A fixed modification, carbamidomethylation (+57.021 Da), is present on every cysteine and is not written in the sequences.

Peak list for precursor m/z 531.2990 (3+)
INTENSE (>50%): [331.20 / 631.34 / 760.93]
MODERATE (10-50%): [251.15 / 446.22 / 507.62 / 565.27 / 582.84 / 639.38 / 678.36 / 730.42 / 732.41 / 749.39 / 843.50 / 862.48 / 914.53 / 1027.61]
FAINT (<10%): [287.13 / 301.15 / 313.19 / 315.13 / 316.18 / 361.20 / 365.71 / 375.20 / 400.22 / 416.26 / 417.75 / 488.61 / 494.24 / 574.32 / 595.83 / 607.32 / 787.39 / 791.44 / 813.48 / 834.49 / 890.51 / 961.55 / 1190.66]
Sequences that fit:
1. AGGELHIALVGKDPSK	99%
Mass error: +1.4 ppm | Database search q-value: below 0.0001
Assigned peaks:
331.20 y3
446.22 y4
574.32 y5
631.34 y6
316.18 y6 2+
365.71 y7 2+
914.53 y9
1027.61 y10
582.84 y11 2+
639.38 y12 2+
732.41 y14 2+
488.61 y14 3+
760.93 y15 2+
507.62 y15 3+
315.13 b4
565.27 b6
678.36 b7
749.39 b8
375.20 b8 2+
862.48 b9
961.55 b10
313.19 y3-H2O
287.13 a4
834.49 a9
251.15 internal LH
301.15 internal GKD
400.22 internal VGKD

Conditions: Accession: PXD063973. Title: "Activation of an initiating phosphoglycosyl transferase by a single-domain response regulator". This sample is of Myxococcus xanthus DK 1622 origin. Experimental condition: strain: DK1622 background; material: cells. Proteolysis was carried out with trypsin. Peptides were fragmented with HCD and the spectra were recorded on Orbitrap Exploris 480.